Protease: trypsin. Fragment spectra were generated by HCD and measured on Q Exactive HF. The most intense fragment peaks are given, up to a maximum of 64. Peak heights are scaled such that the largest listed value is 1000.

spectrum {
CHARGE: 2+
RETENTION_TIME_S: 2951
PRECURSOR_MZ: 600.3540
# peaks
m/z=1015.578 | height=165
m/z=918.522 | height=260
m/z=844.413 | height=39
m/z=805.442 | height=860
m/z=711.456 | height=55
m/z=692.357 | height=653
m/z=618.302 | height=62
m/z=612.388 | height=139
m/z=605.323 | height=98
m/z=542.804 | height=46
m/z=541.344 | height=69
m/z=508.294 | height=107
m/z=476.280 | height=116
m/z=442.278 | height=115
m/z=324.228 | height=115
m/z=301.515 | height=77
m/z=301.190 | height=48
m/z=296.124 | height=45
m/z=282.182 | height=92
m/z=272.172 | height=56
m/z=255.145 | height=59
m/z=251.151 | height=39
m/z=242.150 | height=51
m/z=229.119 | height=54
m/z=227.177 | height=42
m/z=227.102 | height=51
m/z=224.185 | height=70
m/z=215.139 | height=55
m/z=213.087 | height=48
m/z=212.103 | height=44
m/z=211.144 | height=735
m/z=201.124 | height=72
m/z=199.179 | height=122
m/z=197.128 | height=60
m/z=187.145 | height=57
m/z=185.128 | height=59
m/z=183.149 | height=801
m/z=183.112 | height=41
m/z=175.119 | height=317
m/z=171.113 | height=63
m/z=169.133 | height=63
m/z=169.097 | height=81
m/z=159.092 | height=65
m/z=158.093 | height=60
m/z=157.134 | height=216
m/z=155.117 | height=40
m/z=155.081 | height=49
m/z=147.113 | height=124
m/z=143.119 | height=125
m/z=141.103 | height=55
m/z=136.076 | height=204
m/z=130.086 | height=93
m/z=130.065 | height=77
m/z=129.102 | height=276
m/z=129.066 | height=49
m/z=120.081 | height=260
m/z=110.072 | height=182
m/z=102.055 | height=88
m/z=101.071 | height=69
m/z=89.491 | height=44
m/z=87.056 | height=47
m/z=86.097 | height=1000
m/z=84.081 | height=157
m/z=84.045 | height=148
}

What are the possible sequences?
1. LAPLISETLSR, very strong, 99%

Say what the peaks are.
y(1) (175.119); y(4) (476.280); y(5) (605.323); y(6) (692.357); y(7) (805.442); y(8) (918.522); y(9) (1015.578); y(9)^2 (508.294); b(2) (185.128); b(3) (282.182); y(1)-17 (158.093); a(2) (157.134); int. AP-28 (141.103); int. AP (169.097); int. IS-18 (183.112); int. PL-28 (183.149); int. TL-28 (187.145); int. TL-18 (197.128); int. LI-28 (199.179); int. IS (201.124); int. PL (211.144); int. TL (215.139); int. LI (227.177); int. PLI (324.228); E-18 immonium (84.045); L/I immonium (86.097); E immonium (102.055)

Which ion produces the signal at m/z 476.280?
That's y(4) at m/z 476.280, in other words the last 4 residues (TLSR), charge 1+.